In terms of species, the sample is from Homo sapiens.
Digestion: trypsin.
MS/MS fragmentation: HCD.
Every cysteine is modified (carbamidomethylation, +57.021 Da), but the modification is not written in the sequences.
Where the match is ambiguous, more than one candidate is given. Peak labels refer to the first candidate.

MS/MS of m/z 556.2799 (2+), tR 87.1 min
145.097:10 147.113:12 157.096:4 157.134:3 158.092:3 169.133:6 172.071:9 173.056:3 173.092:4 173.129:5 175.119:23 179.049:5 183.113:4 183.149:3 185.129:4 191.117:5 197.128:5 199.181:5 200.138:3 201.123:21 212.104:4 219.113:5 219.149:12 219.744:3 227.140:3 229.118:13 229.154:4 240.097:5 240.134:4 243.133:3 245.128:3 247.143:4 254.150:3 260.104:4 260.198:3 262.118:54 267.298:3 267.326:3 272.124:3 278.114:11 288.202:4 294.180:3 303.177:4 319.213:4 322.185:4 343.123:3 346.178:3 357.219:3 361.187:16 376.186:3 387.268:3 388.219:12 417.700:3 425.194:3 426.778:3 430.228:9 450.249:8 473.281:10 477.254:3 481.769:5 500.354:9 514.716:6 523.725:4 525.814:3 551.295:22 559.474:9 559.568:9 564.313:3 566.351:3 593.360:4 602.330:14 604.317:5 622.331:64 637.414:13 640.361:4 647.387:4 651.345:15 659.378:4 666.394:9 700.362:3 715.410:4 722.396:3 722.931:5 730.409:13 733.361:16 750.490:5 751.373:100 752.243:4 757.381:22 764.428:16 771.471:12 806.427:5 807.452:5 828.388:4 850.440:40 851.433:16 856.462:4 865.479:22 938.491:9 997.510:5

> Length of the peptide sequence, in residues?
Its length is 9 residues.

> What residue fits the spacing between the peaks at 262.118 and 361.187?
For a gap of 99.069, the match is valine (V), with residue mass 99.068.

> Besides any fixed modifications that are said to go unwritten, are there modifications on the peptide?
Modified: yes (carbamylation on the N-terminus).

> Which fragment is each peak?
175.119: y1, 303.177: y2, 450.249: y3, 551.295: y4, 622.331: y5, 751.373: y6, 376.186: y6(2+), 850.440: y7, 997.510: y8, 262.118: b2, 361.187: b3, 158.092: y1-17, 604.317: y5-18, 733.361: y6-18, 145.097: int. AT-28, 173.092: int. AT, 201.123: int. VE-28, 219.149: int. FV-28, 229.118: int. VE, 247.143: int. FV

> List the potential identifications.
(+43.01)-AFVEATFQR, probability 0.99

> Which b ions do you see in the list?
b2 and b3.

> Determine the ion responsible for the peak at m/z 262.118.
Peak m/z 262.118 -> b2: the first 2 residues (AF), charge 1+.

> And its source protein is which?
DNA-directed RNA polymerase III subunit RPC5 (POLR3E, Q9NVU0), residues 564 to 572.

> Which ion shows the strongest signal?
mz=751.373; ion=y6; description=the last 6 residues (EATFQR), charge 1+